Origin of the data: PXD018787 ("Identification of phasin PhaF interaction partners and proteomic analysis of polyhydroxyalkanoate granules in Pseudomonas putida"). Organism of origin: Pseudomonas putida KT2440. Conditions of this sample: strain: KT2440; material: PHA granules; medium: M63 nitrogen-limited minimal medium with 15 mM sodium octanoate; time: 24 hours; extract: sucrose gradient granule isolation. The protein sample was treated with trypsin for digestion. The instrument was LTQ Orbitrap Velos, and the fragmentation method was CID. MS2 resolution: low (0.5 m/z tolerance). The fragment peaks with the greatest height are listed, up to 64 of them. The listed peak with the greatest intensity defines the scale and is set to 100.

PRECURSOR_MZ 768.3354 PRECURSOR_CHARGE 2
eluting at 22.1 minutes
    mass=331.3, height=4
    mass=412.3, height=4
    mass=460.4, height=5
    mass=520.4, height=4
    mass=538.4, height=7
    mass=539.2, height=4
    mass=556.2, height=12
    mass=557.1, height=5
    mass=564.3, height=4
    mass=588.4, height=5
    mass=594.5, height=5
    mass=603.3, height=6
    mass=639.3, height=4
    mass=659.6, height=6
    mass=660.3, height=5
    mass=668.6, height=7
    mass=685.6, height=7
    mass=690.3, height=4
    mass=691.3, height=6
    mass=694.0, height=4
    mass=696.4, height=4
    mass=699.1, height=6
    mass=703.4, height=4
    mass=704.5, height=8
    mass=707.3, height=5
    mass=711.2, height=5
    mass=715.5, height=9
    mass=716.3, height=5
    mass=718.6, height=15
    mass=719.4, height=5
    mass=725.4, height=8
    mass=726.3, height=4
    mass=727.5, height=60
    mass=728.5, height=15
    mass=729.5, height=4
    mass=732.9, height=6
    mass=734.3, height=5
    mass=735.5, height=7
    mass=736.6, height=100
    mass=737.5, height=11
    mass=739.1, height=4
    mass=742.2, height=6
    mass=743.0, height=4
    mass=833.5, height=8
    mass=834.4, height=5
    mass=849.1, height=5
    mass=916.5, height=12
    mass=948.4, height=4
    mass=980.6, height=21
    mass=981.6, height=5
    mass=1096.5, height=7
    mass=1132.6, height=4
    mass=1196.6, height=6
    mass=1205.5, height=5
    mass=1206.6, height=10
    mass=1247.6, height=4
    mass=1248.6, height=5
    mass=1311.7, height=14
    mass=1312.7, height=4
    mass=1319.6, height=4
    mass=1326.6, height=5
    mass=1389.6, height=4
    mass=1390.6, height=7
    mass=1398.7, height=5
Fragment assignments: y3 = 331.3, y4 = 460.4, y5 = 588.4, y6 = 659.6, y8 = 833.5, y9 = 980.6, y11 = 1196.6, y12 = 1311.7, y13 = 1398.7, b5 = 556.2, b6 = 703.4, b9 = 948.4, b11 = 1205.5, b13 = 1389.6, b5-18 = 538.4, b5-18 M+1 = 539.2, b5 M+1 = 557.1, y8 M+1 = 834.4, y9 M+1 = 981.6, y12 M+1 = 1312.7
Top candidate: HSDTDM(+15.99)SSAQELAK (0.99)
Mods: oxidation on M6
Formula: C60H98N18O27S
Precursor mass error: -0.5 ppm
From protein: ABC transporter, periplasmic binding protein (PP_1726, Q88M48)
Location: 67-80
Taxon: Pseudomonas putida
Neutral mass: 1534.656 Da
Order taken from the database: T4-D5, L12-A13